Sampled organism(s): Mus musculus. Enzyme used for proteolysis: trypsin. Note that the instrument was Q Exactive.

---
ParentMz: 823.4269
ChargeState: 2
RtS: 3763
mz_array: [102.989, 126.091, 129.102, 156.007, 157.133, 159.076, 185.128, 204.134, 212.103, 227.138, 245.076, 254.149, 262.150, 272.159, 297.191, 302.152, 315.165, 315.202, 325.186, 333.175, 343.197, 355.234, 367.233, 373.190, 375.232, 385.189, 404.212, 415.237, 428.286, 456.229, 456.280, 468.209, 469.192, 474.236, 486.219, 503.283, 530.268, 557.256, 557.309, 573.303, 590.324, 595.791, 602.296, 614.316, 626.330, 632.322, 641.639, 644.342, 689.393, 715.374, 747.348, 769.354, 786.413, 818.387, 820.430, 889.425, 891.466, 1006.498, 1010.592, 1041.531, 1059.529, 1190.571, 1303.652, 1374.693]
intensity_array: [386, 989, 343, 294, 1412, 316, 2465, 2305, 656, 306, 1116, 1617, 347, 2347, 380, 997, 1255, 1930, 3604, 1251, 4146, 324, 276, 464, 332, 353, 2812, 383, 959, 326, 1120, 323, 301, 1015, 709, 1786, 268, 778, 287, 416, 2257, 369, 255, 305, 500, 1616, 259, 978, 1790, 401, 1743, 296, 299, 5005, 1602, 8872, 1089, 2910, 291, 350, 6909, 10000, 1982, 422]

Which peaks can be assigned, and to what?
204.134 (y2), 333.175 (y3), 404.212 (y4), 503.283 (y5), 632.322 (y6), 747.348 (y7), 818.387 (y8), 889.425 (y9), 1059.529 (y10), 530.268 (y10 2+), 1190.571 (y11), 595.791 (y11 2+), 1303.652 (y12), 1374.693 (y13), 185.128 (b2), 272.159 (b3), 343.197 (b4), 456.280 (b5), 129.102 (y1-H2O), 315.165 (y3-H2O), 614.316 (y6-H2O), 254.149 (b3-H2O), 325.186 (b4-H2O), 157.133 (a2), 315.202 (a4), 428.286 (a5), 159.076 (internal-AS), 245.076 (internal-DE), 302.152 (internal-MK[+42.0106]), 373.190 (internal-MK[+42.0106]A), 415.237 (internal-IMK[+42.0106]), 126.091 (K(ac)-NH3 immonium)

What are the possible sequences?
IASAIMK[+42.0106]AADEVAEGK
Reliability: almost certain
Not ruled out: -

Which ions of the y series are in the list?
y2, y3, y4, y5, y6, y7, y8, y9, y10, y11, y12 and y13.